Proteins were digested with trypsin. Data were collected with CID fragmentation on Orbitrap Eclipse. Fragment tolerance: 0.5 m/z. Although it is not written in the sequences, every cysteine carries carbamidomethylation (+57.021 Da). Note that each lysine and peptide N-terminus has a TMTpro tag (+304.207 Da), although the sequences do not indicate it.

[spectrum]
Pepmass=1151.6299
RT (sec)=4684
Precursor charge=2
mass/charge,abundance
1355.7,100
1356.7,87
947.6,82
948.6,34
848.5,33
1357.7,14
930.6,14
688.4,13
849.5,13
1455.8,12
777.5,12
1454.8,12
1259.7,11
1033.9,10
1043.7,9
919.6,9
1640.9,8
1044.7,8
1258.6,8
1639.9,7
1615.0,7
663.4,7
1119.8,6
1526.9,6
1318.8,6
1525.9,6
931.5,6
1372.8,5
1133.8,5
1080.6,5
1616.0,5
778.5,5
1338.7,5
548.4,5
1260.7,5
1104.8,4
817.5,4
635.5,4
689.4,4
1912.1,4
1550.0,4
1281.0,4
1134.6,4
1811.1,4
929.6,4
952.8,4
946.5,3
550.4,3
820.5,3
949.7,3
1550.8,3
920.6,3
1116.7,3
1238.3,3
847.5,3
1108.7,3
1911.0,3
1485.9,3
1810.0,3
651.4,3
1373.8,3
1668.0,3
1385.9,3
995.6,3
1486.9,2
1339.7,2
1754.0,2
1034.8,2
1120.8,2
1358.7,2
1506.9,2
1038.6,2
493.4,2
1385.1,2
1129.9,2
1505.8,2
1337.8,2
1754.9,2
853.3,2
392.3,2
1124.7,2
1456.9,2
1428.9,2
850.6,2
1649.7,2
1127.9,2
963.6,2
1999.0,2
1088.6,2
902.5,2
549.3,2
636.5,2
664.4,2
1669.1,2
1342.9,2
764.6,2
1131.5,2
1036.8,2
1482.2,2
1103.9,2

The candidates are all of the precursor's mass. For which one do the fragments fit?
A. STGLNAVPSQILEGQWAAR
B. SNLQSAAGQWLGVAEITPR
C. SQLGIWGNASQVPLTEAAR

A, which is STGLNAVPSQILEGQWAAR.

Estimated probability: 99%
Peak labels:
m/z 1355.7: y12
m/z 1356.7: y12 isotope
m/z 947.6: b7
m/z 948.6: b7 isotope
m/z 848.5: b6
m/z 930.6: b7-NH3 or y8
m/z 688.4: y6
m/z 849.5: b6 isotope
m/z 1455.8: y13 isotope
m/z 777.5: b5
m/z 1454.8: y13
m/z 1259.7: b10
m/z 1043.7: y9
m/z 919.6: a7
m/z 1640.9: y15 isotope
m/z 1044.7: b8
m/z 1258.6: y11
m/z 1639.9: y15
m/z 1615.0: b13
m/z 663.4: b4
m/z 1526.9: y14 isotope
m/z 1525.9: y14
m/z 1372.8: b11
m/z 1616.0: b13 isotope
m/z 778.5: b5 isotope
m/z 1338.7: y12-NH3
m/z 1260.7: b10 isotope
m/z 817.5: y7
m/z 635.5: a4
m/z 689.4: y6 isotope
m/z 1912.1: y18 isotope
m/z 1811.1: y17 isotope
m/z 929.6: b7-H2O
m/z 550.4: b3
m/z 1911.0: y18
m/z 1485.9: b12
m/z 1810.0: y17
m/z 1373.8: b11 isotope
m/z 1486.9: b12 isotope
m/z 1339.7: y12-NH3 isotope
m/z 493.4: b2
m/z 1337.8: y12-H2O
m/z 392.3: b1
m/z 664.4: b4 isotope